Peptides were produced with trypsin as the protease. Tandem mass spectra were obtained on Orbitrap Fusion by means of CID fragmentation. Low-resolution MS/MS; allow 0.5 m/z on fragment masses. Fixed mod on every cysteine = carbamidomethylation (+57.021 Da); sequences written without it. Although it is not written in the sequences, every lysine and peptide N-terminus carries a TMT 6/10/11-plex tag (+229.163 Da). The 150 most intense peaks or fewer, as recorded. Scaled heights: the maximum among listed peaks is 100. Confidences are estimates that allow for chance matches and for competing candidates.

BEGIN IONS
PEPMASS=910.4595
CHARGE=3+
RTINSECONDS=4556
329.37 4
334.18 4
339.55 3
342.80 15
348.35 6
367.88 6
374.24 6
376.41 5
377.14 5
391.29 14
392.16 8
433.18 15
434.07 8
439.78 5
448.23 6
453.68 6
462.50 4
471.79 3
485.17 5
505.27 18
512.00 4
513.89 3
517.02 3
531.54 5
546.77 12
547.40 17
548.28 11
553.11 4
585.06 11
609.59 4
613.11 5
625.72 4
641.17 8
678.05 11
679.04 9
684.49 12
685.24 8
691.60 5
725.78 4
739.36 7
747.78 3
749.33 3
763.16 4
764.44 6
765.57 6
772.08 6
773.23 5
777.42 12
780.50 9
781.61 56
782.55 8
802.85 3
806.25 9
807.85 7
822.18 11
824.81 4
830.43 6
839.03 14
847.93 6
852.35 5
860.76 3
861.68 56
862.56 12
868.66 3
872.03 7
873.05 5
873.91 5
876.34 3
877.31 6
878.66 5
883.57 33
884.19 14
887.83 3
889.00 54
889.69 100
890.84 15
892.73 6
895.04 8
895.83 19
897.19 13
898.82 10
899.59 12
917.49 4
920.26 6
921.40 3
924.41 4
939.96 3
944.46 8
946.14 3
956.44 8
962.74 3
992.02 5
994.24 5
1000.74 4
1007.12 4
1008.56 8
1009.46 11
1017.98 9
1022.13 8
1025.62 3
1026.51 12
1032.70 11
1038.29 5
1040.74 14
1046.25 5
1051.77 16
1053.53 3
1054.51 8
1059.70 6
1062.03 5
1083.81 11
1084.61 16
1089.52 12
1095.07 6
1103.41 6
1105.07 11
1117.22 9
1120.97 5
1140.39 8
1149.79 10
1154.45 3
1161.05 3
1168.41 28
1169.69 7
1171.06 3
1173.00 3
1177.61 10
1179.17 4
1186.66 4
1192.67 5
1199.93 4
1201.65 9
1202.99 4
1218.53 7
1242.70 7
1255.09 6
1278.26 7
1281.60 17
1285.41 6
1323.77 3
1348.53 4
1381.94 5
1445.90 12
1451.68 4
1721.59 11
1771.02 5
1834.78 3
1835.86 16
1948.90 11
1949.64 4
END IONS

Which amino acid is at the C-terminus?
Lysine, symbol K.

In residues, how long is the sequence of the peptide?
Peptide length = 19 residues.

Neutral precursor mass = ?
Taking the proton mass 1.00728 off the m/z and then multiplying by 3 gives 2728.357 Da.

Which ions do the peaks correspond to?
376.41 is y1 +K | 433.18 is y2 +G | 547.40 is y3 +N | 684.49 is y4 +H | 342.80 is y4^2 | 391.29 is y5^2 +P | 1008.56 is y7 +IN | 839.03 is y12^2 | 1026.51 is y15^2 +VM[+15.9949]E | 329.37 is b1 +V | 777.42 is b5 | 924.41 is b6 +M[+15.9949] | 1053.53 is b7 +E | 1168.41 is b8 +D | 1281.60 is b9 +L | 641.17 is b9^2 | 1721.59 is b12 +YNY | 861.68 is b12^2 | 1834.78 is b13 +I | 1948.90 is b14 +N | 1177.61 is b18^2 | 781.61 is y11^2 or y5 | 1083.81 is y16^2 or b16-NH3^2

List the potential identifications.
VFSDVM[+15.9949]EDLYNYINPHNGK
Confidence: 99%
Other possibilities: n/a

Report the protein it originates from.
Ribonucleoside-diphosphate reductase large subunit (RRM1, P23921), residues 93 to 111.

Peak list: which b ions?
b1, b5, b6, b7, b8, b9, b12, b13, b14 and b18.

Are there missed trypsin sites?
No, none.